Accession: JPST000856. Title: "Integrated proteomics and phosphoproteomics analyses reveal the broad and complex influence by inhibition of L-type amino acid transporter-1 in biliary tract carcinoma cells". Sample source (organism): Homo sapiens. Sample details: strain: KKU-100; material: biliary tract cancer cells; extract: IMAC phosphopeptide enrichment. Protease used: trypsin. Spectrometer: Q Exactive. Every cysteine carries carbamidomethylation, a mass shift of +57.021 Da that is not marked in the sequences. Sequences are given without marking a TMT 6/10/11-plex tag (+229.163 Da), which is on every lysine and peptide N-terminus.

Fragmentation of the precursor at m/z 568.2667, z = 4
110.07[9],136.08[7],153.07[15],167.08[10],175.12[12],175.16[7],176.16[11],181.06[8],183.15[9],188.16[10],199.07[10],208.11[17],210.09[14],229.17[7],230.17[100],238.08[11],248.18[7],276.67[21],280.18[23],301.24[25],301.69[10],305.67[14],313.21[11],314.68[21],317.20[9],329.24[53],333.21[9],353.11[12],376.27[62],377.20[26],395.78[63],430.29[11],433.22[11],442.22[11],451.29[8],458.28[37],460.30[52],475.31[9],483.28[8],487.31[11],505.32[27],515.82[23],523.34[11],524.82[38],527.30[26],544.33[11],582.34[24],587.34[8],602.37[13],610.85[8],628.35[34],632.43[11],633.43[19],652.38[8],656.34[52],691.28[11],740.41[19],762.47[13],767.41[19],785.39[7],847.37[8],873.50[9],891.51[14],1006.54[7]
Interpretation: VES[+79.9663]EES[+79.9663]GDEEGKK
Confidence: firm
Close rivals: none close
PTMs: phosphorylation on S3 and phosphorylation on S6
Molecular formula: C80[13C]12H153N18[15N]3O40P2
Matched intensity: 50%
Bond coverage: 8 of 12
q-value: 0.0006
Protein's organism: Homo sapiens
Assignments:
110.07[9] = ?,136.08[7] = ?,153.07[15] = ?,167.08[10] = ?,175.12[12] = ?,175.16[7] = ?,176.16[11] = ?,181.06[8] = ?,183.15[9] = ?,188.16[10] = ?,199.07[10] = ?,208.11[17] = ?,210.09[14] = ?,229.17[7] = ?,230.17[100] = whole tag,238.08[11] = ?,248.18[7] = ?,276.67[21] = ?,280.18[23] = ?,301.24[25] = a1,301.69[10] = ?,305.67[14] = ?,313.21[11] = ?,314.68[21] = ?,317.20[9] = ?,329.24[53] = b1,333.21[9] = ?,353.11[12] = ?,376.27[62] = y1,377.20[26] = ?,395.78[63] = y3 2+,430.29[11] = a2,433.22[11] = ?,442.22[11] = ?,451.29[8] = y4-H2O 2+,458.28[37] = b2,460.30[52] = y4 2+,475.31[9] = ?,483.28[8] = ?,487.31[11] = ?,505.32[27] = ?,515.82[23] = y5-H2O 2+,523.34[11] = ?,524.82[38] = y5 2+,527.30[26] = b3-H3PO4,544.33[11] = int EGK,582.34[24] = y6 2+,587.34[8] = ?,602.37[13] = ?,610.85[8] = y7 2+,628.35[34] = ?,632.43[11] = ?,633.43[19] = ?,652.38[8] = ?,656.34[52] = b4-H3PO4,691.28[11] = ?,740.41[19] = ?,762.47[13] = ?,767.41[19] = ?,785.39[7] = b5-H3PO4,847.37[8] = ?,873.50[9] = ?,891.51[14] = ?,1006.54[7] = ?